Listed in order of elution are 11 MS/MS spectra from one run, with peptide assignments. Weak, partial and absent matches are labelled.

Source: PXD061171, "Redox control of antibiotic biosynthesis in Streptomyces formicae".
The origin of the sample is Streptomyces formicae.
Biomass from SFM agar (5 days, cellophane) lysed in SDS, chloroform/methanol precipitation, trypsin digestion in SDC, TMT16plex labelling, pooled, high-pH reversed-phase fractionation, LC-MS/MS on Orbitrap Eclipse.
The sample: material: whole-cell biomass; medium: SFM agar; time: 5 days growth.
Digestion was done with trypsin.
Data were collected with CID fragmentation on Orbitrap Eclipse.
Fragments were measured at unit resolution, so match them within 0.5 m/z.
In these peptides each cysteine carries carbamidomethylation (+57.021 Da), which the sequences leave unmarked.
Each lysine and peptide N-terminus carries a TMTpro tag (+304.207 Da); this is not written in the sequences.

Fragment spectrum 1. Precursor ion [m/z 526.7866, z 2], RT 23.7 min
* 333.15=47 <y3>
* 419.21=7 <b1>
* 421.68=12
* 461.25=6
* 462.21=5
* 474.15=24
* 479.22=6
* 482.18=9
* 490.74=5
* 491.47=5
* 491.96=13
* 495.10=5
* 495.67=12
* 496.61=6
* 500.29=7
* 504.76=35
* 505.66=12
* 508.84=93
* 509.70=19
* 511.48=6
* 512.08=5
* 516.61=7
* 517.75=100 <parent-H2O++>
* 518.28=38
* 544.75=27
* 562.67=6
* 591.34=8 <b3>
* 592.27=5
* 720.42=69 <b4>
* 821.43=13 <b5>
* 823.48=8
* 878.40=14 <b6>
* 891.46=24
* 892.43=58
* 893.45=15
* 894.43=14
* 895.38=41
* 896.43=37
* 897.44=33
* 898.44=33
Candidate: NTAETGR
Probability correct: 95%
Modifications: only the fixed ones; Molecular formula: C36[13C]7H74N12[15N]2O16; Error: +0.4 ppm; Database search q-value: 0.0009; Neutral mass: 1051.559 Da

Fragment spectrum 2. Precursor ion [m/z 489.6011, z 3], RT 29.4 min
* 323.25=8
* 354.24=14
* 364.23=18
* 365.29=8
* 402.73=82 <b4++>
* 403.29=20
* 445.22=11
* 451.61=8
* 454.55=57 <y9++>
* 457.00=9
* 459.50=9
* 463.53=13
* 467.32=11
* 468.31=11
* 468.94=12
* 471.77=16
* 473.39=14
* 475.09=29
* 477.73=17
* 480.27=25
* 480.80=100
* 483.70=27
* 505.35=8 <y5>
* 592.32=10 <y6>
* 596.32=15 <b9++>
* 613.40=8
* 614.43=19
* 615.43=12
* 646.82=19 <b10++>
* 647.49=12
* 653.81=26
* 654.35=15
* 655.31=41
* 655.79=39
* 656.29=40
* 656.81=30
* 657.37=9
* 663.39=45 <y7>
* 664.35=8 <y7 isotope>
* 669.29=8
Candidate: VREDASGTATR
Probability correct: 99%
Modifications: only the fixed ones; Molecular formula: C53[13C]7H104N18[15N]2O22; Error: +0.3 ppm; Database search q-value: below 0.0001; Neutral mass: 1465.781 Da

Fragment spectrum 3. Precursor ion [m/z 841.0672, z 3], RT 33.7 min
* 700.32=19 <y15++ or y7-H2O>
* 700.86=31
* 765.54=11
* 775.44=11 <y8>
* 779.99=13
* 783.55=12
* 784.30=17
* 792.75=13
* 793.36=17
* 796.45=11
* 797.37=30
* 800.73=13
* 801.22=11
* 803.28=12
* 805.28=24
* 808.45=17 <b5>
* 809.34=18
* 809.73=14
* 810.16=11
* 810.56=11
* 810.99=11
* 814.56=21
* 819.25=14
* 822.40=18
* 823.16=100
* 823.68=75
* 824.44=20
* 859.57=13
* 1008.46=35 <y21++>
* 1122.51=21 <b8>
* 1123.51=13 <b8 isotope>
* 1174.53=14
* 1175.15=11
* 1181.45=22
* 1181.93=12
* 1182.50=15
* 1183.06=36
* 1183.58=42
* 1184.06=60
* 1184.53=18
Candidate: SDATEANEPAEQAGAGGSEGGRR
Probability correct: 60%
Neutral mass: 2520.180 Da

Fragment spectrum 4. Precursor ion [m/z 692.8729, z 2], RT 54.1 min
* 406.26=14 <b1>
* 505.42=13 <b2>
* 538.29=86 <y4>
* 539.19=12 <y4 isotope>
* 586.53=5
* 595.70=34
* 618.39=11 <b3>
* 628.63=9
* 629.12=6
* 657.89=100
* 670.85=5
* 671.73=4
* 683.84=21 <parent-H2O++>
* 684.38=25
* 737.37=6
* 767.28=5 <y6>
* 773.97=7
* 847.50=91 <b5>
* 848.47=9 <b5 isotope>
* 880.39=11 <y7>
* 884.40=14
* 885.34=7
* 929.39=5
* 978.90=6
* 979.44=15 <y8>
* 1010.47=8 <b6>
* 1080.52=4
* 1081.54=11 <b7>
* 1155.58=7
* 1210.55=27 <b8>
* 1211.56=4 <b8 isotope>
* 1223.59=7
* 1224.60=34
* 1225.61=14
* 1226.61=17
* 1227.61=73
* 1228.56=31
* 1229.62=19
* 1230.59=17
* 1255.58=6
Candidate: TVINDYAER
Probability correct: 99%
Modifications: only the fixed ones; Molecular formula: C54[13C]7H98N14[15N]2O20; Error: -0.5 ppm; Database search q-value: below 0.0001; Neutral mass: 1383.731 Da

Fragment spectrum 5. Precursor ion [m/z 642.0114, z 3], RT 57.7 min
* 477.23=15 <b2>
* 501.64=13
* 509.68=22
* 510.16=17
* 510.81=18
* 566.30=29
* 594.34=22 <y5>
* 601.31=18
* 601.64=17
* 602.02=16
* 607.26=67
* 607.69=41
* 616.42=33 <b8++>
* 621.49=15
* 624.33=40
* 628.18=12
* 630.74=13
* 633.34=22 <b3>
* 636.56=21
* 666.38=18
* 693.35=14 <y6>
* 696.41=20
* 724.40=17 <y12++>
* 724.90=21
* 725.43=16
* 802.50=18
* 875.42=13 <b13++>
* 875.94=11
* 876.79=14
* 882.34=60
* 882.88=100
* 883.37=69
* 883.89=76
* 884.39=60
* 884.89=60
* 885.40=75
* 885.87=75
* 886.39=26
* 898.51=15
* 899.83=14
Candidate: GDREQEVLVSQGFR
Probability correct: 90%
Modifications: only the fixed ones; Molecular formula: C76[13C]7H135N23[15N]2O27; Error: -0.6 ppm; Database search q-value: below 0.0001; Neutral mass: 1923.012 Da

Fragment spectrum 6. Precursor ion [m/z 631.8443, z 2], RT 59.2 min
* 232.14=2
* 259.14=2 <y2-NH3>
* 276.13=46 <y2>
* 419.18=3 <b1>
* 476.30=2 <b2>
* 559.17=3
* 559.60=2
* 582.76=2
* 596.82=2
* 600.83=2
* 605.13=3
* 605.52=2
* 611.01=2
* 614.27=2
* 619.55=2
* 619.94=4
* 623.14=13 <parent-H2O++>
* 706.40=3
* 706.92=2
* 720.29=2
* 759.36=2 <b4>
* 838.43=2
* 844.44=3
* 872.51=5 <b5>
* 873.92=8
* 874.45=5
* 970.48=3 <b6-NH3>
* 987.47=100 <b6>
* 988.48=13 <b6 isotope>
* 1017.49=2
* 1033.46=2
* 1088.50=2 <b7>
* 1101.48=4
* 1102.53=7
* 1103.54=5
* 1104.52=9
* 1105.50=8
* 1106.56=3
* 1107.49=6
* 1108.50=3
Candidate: NGPWIDTR
Probability correct: 99%
Modifications: only the fixed ones; Molecular formula: C50[13C]7H88N14[15N]2O16; Error: +0.1 ppm; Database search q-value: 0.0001; Neutral mass: 1261.674 Da

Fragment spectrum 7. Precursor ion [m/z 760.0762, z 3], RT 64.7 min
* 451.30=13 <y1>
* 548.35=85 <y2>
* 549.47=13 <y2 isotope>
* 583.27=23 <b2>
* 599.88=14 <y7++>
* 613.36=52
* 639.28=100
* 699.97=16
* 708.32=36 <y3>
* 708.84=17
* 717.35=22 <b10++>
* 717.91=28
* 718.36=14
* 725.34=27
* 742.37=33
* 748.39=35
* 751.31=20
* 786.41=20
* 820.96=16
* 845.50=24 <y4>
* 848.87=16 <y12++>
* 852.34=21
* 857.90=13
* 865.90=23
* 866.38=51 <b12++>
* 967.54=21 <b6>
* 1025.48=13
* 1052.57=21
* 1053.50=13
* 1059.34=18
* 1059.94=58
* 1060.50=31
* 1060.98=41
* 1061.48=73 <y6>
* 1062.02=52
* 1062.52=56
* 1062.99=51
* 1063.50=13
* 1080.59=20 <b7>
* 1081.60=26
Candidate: YDITVALHTDHCPK
Probability correct: 99%
Modifications: only the fixed ones; Molecular formula: C89[13C]14H162N22[15N]4O29S; Error: -0.2 ppm; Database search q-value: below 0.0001; Neutral mass: 2277.207 Da

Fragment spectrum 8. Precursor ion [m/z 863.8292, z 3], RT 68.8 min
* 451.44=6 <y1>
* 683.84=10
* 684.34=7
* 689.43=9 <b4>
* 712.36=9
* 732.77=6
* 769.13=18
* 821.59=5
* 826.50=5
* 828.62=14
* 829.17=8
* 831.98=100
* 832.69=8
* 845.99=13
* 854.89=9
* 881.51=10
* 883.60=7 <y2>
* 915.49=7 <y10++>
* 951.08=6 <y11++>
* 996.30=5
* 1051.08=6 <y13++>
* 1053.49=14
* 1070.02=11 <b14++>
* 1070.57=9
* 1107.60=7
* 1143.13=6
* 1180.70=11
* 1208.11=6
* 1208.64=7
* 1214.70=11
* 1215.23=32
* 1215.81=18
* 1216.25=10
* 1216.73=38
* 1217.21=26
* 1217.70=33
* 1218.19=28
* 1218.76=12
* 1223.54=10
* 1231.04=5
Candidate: ALAEAGFEQNEEIKK
Probability correct: 90%
Modifications: only the fixed ones; Molecular formula: C97[13C]21H192N22[15N]6O35; Error: +1.0 ppm; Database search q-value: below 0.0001; Neutral mass: 2588.466 Da

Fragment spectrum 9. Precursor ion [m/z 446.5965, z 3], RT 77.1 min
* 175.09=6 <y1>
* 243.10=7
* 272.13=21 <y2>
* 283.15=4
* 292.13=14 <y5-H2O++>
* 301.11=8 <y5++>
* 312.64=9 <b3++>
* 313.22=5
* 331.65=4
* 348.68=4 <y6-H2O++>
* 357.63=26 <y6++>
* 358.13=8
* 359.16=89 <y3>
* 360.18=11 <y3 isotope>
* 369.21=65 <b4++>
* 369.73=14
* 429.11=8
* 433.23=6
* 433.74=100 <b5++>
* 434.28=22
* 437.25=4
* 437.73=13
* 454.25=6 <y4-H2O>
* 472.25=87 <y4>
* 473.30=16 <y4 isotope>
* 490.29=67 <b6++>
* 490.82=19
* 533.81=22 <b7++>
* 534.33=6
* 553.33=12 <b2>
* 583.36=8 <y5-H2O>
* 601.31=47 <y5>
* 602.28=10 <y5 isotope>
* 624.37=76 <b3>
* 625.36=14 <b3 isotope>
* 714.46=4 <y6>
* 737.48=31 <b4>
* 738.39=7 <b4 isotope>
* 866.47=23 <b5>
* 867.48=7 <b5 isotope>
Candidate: TFALELSPR
Probability correct: 99%
Modifications: only the fixed ones; Molecular formula: C55[13C]7H101N13[15N]2O17; Error: +0.1 ppm; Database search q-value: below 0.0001; Neutral mass: 1336.768 Da

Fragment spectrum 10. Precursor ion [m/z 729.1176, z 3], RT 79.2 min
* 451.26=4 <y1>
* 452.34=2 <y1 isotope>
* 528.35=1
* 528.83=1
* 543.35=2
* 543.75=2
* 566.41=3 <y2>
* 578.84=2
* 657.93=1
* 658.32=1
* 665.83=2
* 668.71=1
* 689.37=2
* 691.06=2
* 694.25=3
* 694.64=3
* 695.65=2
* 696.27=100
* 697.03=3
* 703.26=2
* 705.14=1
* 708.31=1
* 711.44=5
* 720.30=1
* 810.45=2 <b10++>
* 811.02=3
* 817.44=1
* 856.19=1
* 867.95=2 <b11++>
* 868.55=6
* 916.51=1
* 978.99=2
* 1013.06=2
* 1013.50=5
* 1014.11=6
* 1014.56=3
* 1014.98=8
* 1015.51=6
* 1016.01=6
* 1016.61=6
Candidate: GDLVQVITGKDK
Probability correct: 90%
Modifications: only the fixed ones; Molecular formula: C79[13C]21H172N18[15N]6O28; Error: +0.5 ppm; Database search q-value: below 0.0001; Neutral mass: 2184.331 Da

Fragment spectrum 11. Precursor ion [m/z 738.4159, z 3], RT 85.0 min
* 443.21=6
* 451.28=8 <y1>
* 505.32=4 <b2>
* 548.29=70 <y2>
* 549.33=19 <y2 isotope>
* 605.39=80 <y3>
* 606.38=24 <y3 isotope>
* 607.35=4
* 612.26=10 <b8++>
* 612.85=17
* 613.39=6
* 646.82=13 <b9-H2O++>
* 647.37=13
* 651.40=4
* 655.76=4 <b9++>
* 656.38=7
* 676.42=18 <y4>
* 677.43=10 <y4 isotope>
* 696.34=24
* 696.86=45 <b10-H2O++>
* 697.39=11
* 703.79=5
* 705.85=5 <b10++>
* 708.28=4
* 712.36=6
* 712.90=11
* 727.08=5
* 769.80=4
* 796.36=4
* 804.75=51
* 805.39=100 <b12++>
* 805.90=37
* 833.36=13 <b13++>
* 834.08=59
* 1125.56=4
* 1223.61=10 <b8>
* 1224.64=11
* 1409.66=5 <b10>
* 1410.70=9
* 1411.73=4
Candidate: TVFDLEDVSVQAGPK
Probability correct: 99%
Modifications: only the fixed ones; Molecular formula: C87[13C]14H163N19[15N]4O31; Error: +1.0 ppm; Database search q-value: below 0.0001; Neutral mass: 2212.226 Da